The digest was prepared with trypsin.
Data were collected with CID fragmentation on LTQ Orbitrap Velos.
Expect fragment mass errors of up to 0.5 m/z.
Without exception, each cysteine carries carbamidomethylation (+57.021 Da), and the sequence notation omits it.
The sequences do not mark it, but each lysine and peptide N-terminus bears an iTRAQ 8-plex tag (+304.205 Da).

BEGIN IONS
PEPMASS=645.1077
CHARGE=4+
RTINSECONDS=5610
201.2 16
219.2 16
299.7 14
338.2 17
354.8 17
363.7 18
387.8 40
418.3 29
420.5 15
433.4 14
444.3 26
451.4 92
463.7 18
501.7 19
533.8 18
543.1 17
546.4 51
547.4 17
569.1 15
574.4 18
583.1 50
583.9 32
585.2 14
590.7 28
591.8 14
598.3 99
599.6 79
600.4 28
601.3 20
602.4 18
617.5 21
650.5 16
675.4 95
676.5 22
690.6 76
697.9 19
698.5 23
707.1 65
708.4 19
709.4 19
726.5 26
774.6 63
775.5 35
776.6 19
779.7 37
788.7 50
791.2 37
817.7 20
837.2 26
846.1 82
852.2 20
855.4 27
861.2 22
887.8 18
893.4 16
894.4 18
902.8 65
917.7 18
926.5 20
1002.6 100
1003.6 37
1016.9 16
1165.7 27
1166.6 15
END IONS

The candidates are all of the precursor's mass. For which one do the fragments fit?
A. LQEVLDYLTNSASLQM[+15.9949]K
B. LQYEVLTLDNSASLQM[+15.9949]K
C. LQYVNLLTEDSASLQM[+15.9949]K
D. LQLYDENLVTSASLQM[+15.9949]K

Option A: LQEVLDYLTNSASLQM[+15.9949]K. Matching the b and y ions to the spectrum gives 23 for A, 14 for B, 14 for C and 12 for D.

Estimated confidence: confident, 99%
Assigned peaks: y2++ = 299.7 | b1 = 418.3 | y4++ = 420.5 | y1-H2O = 433.4 | y1 = 451.4 | b2 = 546.4 | b2 M+1 = 547.4 | y2 = 598.3 | y8++ = 599.6 | y9++ = 650.5 | b3 = 675.4 | b3 M+1 = 676.5 | b9++ = 690.6 | y10++ = 707.1 | y3 = 726.5 | b4 = 774.6 | b4 M+1 = 775.5 | y11++ = 788.7 | b11++ = 791.2 | b12-H2O++ = 817.7 | y12++ = 846.1 | y13++ = 902.8 | b14-H2O++ = 917.7 | y5 or b14++ = 926.5 | b6 = 1002.6 | b6 M+1 = 1003.6 | b7 = 1165.7 | b7 M+1 = 1166.6